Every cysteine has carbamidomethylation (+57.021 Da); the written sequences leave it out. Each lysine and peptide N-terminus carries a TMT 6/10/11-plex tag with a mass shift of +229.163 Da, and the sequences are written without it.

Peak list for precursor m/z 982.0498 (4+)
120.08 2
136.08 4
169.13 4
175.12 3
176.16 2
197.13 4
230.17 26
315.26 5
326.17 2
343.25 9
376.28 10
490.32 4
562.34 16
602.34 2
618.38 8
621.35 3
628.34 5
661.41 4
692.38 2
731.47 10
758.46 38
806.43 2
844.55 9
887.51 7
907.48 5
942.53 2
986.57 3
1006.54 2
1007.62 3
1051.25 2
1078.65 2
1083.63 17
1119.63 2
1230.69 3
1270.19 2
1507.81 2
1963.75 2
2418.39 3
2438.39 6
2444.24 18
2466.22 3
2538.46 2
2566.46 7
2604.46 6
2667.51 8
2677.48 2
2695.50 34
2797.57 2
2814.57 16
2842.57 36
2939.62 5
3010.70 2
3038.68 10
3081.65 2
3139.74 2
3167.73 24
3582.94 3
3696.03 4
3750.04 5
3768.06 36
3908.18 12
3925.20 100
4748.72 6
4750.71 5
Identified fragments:
* 120.08 = F immonium
* 136.08 = Y immonium
* 169.13 = PV-CO internal
* 197.13 = PV internal
* 230.17 = intact tag
* 315.26 = a1
* 326.17 = PVE internal
* 343.25 = b1
* 376.28 = y1
* 490.32 = b2
* 562.34 = y3
* 618.38 = b3
* 661.41 = y4
* 731.47 = b4
* 758.46 = y5
* 844.55 = b5
* 887.51 = y6
* 986.57 = y7
* 1007.62 = b6
* 1078.65 = b7
* 1083.63 = y8
* 1230.69 = y9
* 1507.81 = b11
* 2418.39 = y15
* 2438.39 = b15
* 2538.46 = a16
* 2566.46 = b16
* 2604.46 = y17
* 2667.51 = a17
* 2677.48 = b17-H2O
* 2695.50 = b17
* 2814.57 = a18
* 2842.57 = b18
* 2939.62 = b19
* 3010.70 = a20
* 3038.68 = b20
* 3081.65 = y21
* 3139.74 = a21
* 3167.73 = b21
* 3582.94 = y25
* 3925.20 = parent
Suggested sequence: IFQILYANEGESKKEQEFPVEPVGEK
Confidence: 99%
Backbone bonds with an ion: 19 of 25

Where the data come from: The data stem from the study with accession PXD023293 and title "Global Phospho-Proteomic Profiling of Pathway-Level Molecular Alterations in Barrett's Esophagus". The sample material stems from Homo sapiens. Sample conditions: material: esophageal biopsy; multiplexed: Barrett's esophagus, paired adjacent normal and non-Barrett's control biopsies. The proteins had been digested by trypsin. For these measurements the instrument was Q Exactive HF-X. The software merged each recognised isotope cluster into one peak at charge 1.